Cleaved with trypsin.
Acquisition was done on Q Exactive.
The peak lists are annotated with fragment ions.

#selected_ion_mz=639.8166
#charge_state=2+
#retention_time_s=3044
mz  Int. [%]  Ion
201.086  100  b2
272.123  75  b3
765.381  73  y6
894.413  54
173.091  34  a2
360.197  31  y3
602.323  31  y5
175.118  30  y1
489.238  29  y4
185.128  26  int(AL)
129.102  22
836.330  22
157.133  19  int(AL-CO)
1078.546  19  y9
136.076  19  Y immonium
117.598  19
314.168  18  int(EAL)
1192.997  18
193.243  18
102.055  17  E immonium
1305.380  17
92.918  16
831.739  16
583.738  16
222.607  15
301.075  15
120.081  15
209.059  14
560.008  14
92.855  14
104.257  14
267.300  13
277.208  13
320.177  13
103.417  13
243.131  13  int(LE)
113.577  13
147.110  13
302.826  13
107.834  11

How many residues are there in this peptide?
Number of residues: 11.

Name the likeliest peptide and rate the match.
AEALEYIEQGR 0.99

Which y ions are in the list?
y1, y3, y4, y5, y6 and y9.

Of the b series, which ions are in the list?
b2 and b3.